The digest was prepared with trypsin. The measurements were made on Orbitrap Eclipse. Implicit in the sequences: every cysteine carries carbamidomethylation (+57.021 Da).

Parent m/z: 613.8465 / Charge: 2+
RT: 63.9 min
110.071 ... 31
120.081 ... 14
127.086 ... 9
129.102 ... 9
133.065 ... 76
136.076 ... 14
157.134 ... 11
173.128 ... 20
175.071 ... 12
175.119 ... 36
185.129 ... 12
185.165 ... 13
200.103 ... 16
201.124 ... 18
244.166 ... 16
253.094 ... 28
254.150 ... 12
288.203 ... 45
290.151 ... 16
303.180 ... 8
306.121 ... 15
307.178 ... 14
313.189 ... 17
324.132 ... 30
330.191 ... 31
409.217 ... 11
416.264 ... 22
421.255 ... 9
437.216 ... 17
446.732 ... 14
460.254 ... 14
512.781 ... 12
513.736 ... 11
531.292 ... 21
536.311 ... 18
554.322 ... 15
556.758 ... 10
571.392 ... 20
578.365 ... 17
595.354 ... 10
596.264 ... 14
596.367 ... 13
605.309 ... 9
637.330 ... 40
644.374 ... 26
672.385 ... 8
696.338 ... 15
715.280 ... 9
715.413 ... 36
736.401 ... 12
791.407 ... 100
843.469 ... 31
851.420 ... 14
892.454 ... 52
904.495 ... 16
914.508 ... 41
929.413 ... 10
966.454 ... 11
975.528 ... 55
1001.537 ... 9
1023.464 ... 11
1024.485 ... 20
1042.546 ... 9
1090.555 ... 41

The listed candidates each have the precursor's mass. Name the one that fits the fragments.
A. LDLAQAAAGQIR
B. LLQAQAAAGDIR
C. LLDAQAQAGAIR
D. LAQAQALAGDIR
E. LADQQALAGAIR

D, sequence LAQAQALAGDIR.

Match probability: 99%
Interpreted peaks:
ion	m/z
y1	175.119
y2	288.203
y4	460.254
y5	531.292
y6	644.374
y7	715.413
y8	843.469
y9	914.508
b2	185.129
b3	313.189
y10-H2O++	512.781
a2	157.134
Another precursor seems to contribute: HDALPYDLAGR, charge 2, m/z 614.31; its peaks: b2 253.094, y3 303.180, b3 324.132, y4 416.264, b4 437.216, y7 791.407, y8 904.495, y9 975.528, y10 1090.555